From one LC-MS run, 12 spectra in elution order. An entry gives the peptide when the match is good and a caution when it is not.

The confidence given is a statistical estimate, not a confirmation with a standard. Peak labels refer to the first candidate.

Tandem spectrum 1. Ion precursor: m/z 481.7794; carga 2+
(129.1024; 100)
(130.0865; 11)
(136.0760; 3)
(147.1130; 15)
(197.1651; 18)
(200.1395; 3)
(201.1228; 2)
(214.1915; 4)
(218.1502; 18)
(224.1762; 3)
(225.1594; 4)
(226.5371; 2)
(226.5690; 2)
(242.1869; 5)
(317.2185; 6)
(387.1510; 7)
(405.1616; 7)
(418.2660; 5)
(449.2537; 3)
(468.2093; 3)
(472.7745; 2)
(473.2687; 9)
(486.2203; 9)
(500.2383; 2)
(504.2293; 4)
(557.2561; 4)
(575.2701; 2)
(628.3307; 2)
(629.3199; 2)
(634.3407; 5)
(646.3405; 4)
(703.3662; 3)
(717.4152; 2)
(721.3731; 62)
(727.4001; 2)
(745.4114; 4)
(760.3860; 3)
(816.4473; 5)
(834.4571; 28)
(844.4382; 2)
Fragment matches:
129.1024 y1-H2O
721.3731 y7
218.1502 y2
147.1130 y1
130.0865 y1-NH3
473.2687 precursor-NH3++
242.1869 b2
634.3407 y6
816.4473 b8
214.1915 a2
745.4114 b7
225.1594 b2-NH3
224.1762 b2-H2O
200.1395 y2-H2O
703.3662 y7-H2O
201.1228 y2-NH3
717.4152 a7
727.4001 b7-H2O
472.7745 precursor-H2O++
Likeliest peptide: IKSSISEAK (prob. 0.65)

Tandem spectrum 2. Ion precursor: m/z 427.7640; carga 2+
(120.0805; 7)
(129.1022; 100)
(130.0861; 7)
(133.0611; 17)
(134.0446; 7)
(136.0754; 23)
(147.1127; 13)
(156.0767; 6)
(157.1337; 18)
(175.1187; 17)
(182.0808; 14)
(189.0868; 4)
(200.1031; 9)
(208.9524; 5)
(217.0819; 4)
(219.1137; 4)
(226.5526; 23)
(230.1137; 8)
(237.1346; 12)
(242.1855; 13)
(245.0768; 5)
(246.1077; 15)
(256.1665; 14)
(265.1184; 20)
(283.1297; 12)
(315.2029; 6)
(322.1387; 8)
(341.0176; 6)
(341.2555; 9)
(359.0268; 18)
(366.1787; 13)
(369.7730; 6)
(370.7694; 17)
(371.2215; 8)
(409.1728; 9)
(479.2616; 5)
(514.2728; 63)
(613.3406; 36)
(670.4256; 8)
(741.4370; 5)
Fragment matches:
514.2728 y4
613.3406 y5
175.1187 y1
242.1855 b2
341.2555 b3
371.2215 y6++
741.4370 y6
Likeliest peptide: IKVPQNR (prob. 0.50)

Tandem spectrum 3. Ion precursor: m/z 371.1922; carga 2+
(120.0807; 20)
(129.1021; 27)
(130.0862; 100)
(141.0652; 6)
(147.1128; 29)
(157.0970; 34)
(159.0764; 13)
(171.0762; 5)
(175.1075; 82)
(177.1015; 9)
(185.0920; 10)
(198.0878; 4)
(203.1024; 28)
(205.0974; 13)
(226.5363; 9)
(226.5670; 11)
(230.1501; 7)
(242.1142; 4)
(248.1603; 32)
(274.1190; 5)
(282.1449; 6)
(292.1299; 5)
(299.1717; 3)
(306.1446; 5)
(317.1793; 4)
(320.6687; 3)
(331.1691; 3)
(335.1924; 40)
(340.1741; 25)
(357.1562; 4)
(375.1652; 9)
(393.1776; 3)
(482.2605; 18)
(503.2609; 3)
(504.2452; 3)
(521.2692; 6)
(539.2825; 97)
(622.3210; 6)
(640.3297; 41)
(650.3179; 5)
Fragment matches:
130.0862 y1-NH3
539.2825 y5
175.1075 a2
640.3297 y6
335.1924 y3
248.1603 y2
147.1128 y1
203.1024 b2
129.1021 y1-H2O
120.0807 imm. F
482.2605 y4
205.0974 internal-GF
159.0764 internal-TG
185.0920 b2-H2O
177.1015 internal-GF-CO
230.1501 y2-H2O
622.3210 y6-H2O
141.0652 internal-TG-H2O
521.2692 y5-H2O
274.1190 internal-GFS-H2O
292.1299 internal-GFS
306.1446 internal-TGF
317.1793 y3-H2O
242.1142 b3-H2O
320.6687 y6++
393.1776 internal-TGFS
Likeliest peptide: TTGFSTK (prob. 0.95)
Modifications: none | Monoisotopic mass: 740.3705 Da | Share of listed intensity explained: 83% | Bonds covered: 6 of 6

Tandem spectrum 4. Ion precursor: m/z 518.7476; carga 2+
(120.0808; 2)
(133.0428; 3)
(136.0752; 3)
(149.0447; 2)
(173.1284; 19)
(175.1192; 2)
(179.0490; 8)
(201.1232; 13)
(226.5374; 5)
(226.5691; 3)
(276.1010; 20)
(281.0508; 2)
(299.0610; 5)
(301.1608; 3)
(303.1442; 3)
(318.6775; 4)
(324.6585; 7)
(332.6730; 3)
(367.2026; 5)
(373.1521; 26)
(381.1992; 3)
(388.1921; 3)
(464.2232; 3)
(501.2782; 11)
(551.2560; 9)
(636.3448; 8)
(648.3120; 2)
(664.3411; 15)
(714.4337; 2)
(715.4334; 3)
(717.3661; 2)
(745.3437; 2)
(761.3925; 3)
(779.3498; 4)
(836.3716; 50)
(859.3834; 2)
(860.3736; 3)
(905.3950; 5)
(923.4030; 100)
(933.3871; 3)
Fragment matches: no assignments
Likeliest peptide: unassigned

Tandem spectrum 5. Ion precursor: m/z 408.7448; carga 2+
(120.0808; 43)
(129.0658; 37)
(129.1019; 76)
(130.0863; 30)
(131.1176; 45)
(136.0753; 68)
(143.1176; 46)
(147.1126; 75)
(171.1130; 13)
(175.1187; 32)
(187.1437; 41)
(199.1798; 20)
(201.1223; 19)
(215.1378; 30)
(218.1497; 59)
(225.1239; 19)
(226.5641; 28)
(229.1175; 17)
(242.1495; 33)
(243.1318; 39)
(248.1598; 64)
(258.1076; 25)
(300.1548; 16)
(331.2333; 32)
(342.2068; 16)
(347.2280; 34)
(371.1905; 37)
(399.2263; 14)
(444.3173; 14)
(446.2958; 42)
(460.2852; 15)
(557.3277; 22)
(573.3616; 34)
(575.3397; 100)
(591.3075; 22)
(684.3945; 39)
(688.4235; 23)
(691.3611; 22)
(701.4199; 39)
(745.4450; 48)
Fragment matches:
575.3397 y5
129.1019 y1-H2O
147.1126 y1
248.1598 y2
745.4450 y7
143.1176 internal-GI-CO
446.2958 y4
243.1318 internal-IE
129.0658 b2
371.1905 b4
347.2280 y3
242.1495 b3
215.1378 y4-NH3++
130.0863 y1-NH3
688.4235 y6
557.3277 y5-H2O
201.1223 internal-VT
225.1239 internal-IE-H2O
229.1175 internal-EV
300.1548 internal-GIE
399.2263 internal-GIEV
171.1130 internal-GI
Likeliest peptide: AGIEVVTK (prob. 0.99)
Modifications: none | Monoisotopic mass: 815.4753 Da | Share of listed intensity explained: 58% | Bonds covered: 7 of 7
Probably co-isolated: IQEIIAK [z=2] - y2 218.1497, y3 331.2333, y4 444.3173, y5 573.3616, y6 701.4199

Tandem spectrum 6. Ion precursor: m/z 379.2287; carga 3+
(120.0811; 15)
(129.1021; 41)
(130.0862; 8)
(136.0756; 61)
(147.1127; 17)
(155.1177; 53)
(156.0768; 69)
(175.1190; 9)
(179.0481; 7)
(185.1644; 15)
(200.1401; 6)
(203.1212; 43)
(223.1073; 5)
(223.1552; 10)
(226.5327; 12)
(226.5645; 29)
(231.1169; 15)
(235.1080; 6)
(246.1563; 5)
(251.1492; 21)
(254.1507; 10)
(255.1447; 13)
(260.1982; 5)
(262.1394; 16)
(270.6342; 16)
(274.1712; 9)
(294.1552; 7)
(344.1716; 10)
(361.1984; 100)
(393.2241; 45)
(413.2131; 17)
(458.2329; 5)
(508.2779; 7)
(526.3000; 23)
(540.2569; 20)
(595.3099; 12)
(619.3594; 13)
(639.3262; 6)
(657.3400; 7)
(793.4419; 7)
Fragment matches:
136.0756 imm. Y
129.1021 y1-H2O
147.1127 y1
130.0862 y1-NH3
793.4419 y7
260.1982 y2
Likeliest peptide: LTKAEVYALK (prob. 0.60)

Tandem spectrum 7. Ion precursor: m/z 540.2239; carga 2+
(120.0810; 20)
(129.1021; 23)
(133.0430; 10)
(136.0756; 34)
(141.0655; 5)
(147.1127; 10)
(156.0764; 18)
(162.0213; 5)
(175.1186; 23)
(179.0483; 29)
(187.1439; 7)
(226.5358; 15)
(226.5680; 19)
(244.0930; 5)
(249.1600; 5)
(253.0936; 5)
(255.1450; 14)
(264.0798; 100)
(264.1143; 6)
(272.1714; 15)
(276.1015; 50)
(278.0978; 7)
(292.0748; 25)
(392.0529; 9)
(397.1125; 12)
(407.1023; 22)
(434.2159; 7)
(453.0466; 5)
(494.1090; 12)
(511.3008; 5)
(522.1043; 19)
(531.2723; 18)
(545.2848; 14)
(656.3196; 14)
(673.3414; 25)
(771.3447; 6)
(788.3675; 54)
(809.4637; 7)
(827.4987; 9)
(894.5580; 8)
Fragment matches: no assignments
Likeliest peptide: unidentified

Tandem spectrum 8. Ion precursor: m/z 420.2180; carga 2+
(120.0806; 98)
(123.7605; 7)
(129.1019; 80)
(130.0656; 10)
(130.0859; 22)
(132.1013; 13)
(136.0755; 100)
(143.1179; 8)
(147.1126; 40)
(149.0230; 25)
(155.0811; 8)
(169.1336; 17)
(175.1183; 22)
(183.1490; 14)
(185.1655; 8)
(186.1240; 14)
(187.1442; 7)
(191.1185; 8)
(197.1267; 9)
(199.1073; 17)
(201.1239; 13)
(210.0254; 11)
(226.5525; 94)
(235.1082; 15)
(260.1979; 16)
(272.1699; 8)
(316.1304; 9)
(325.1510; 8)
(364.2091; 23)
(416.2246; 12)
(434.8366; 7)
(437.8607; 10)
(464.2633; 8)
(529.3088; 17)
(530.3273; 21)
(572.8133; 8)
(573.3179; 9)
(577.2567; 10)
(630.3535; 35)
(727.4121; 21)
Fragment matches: no assignments
Likeliest peptide: not identified

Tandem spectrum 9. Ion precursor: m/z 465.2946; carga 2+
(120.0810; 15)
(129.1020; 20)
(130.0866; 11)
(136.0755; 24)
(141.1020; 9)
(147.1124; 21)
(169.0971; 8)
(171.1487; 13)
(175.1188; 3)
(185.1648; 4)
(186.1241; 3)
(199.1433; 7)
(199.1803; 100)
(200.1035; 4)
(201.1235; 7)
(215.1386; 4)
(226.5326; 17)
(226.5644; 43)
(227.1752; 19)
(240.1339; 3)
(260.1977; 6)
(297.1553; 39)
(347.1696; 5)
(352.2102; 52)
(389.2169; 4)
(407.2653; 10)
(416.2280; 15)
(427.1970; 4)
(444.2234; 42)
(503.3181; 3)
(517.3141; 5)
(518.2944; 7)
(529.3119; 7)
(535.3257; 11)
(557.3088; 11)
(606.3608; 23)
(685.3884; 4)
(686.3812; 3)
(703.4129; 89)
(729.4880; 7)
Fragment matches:
199.1803 a2
703.4129 y6
352.2102 y6++
444.2234 internal-PAQF
297.1553 internal-PAQ
606.3608 y5
147.1124 y1
129.1020 y1-H2O
227.1752 b2
120.0810 imm. F
557.3088 internal-PAQFI
535.3257 y4
130.0866 y1-NH3
407.2653 y3
141.1020 internal-PA-CO
169.0971 internal-PA
518.2944 y4-NH3
260.1977 y2
347.1696 internal-AQF
517.3141 y4-H2O
389.2169 internal-QFI
200.1035 internal-AQ
686.3812 y6-NH3
Likeliest peptide: IIPAQFIK (prob. 0.98)
Modifications: none | Monoisotopic mass: 928.5746 Da | Share of listed intensity explained: 75% | Bonds covered: 6 of 7

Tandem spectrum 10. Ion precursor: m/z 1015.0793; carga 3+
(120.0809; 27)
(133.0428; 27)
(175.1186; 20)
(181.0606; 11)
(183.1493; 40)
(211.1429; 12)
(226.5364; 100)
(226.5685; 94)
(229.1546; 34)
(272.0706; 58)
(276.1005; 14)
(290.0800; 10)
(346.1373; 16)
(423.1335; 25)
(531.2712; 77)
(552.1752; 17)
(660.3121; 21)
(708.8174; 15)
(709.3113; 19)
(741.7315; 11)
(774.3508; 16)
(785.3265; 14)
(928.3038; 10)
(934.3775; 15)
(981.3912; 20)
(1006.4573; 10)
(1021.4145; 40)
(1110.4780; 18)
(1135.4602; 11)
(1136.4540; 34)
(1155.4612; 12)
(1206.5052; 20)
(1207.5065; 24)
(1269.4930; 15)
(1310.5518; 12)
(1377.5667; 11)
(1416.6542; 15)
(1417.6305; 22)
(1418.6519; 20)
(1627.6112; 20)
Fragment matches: no assignments
Likeliest peptide: none found

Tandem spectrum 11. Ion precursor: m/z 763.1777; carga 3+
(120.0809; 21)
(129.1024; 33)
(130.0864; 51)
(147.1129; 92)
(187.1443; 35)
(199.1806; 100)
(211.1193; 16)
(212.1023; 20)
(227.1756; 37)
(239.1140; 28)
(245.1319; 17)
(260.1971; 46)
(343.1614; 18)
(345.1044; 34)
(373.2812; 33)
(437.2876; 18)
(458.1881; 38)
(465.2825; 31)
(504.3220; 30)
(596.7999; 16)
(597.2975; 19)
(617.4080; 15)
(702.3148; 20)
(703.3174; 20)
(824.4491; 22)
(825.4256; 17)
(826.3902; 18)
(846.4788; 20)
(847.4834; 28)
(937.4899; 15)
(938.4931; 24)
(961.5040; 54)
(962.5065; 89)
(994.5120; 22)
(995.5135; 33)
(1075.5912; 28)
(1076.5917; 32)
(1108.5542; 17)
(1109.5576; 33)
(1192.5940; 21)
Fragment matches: no assignments
Likeliest peptide: unknown
Part of the spectrum fits: IITHPNFNGNTLDNDIMLIK [z=3] - y1 147.1129, b2 227.1756, y2 260.1971, y3 373.2812, b4 465.2825, y4 504.3220, y5 617.4080, y7 846.4788, b8 937.4899, y8 961.5040, b9 994.5120, b10 1108.5542

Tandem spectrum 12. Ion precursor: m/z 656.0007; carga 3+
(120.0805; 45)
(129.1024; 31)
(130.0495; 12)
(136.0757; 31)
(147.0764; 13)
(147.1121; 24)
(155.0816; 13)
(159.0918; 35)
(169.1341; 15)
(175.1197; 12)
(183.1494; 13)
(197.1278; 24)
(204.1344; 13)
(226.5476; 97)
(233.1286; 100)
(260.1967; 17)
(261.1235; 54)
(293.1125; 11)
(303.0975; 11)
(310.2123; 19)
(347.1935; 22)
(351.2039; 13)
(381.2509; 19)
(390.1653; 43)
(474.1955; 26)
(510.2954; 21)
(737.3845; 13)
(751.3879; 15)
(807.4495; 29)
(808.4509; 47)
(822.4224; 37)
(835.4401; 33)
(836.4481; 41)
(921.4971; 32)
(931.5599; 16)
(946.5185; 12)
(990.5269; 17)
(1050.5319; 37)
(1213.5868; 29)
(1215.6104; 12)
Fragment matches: no assignments
Likeliest peptide: unidentified

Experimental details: The sample material stems from Fervidobacterium changbaicum. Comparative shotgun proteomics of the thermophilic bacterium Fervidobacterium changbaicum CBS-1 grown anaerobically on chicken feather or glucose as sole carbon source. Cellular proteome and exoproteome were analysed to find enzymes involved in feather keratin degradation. Recorded for this sample: strain: CBS-1; genome: CP026721. Cleaved with trypsin. For these measurements the instrument was Orbitrap Exploris 480.